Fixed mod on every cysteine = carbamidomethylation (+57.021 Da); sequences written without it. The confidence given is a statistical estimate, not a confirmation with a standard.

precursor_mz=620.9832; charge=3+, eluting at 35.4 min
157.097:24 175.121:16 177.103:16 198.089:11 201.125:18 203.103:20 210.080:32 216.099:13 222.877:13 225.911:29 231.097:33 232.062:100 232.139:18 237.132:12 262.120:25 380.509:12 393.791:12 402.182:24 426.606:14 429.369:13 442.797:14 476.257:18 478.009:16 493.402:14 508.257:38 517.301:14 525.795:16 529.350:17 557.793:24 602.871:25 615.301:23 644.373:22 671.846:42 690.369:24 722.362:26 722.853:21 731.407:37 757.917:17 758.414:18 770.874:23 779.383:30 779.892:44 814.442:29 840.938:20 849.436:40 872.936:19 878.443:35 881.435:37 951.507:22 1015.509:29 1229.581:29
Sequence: VGFNTIDVHM(ox)SDLLAGR - very high
Modified residues: oxidation on M10
Calculated mass: 1859.9200 Da
Residues the ladder does not order: none
Ion assignments: 157.097: b2 | 175.121: y1 | 198.089: int. NT-H2O | 216.099: int. NT | 232.139: y2 | 262.120: int. FN | 476.257: y9-CH4SO++ | 508.257: y9++ | 529.350: y5 | 557.793: y10++ | 615.301: y11++ | 644.373: y6 | 671.846: y12++ | 690.369: y13-CH4SO++ | 722.362: y13++ | 731.407: y7 | 770.874: b14-H2O++ | 779.383: y14++ | 779.892: b14++ | 814.442: y8-CH4SO | 849.436: y16-CH4SO++ | 872.936: y16-NH3++ | 878.443: y8 | 881.435: y16++ | 951.507: y9-CH4SO | 1015.509: y9 | 1229.581: y11

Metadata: Enzyme: trypsin. MS instrument: Q Exactive HF | fragmentation: HCD.